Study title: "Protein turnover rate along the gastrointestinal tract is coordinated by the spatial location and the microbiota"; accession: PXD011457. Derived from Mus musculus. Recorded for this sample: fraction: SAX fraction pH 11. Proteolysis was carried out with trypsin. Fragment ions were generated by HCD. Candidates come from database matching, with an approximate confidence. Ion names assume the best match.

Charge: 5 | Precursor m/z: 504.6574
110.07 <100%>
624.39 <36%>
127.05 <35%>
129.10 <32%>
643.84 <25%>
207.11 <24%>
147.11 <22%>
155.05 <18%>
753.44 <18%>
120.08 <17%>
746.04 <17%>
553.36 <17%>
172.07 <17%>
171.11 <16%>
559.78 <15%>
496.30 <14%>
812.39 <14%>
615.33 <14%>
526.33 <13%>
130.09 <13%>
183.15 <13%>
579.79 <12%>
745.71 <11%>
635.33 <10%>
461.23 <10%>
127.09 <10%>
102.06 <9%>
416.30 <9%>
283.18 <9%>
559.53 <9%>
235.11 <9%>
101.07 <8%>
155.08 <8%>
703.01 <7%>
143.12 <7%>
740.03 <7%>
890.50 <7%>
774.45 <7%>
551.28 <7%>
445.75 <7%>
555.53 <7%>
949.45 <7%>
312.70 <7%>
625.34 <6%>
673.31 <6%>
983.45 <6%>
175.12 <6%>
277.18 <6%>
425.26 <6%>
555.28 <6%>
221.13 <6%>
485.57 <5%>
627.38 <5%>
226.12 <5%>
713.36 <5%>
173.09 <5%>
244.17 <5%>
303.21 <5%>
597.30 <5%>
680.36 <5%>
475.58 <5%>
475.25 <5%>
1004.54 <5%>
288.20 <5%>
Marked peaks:
* 101.07 = immonium Q
* 102.06 = immonium E
* 110.07 = immonium H
* 127.09 = internal GP-CO
* 129.10 = y_1-H2O
* 130.09 = y_1-NH3
* 143.12 = a_2
* 147.11 = y_1
* 155.08 = internal GP
* 171.11 = b_2
* 172.07 = internal GN
* 226.12 = internal PQ
* 277.18 = y_4 2+
* 303.21 = y_2
* 312.70 = y_5 2+
* 416.30 = y_3
* 445.75 = y_7 2+
* 553.36 = y_4
* 597.30 = internal PLDRD
* 615.33 = y_10 2+
* 624.39 = y_5
* 635.33 = y_11-NH3 2+
* 643.84 = y_11 2+
* 713.36 = y_18 3+
* 745.71 = y_19 3+
* 746.04 = y_19 3+ 13C
* 753.44 = y_6
* 890.50 = y_7
* 1004.54 = y_8
Sequences that fit:
  IGNPLDRDTNHGPQNHEAHLRK [99%]
Formula: C105H167N39O34
Theoretical neutral mass: 2518.2538 Da
Precursor error: -1.2 ppm
Matched intensity: 57%
Protein: Cytosolic 10-formyltetrahydrofolate dehydrogenase (Aldh1l1, Q8R0Y6)
Position in protein: 736-757
Protein's organism: Mus musculus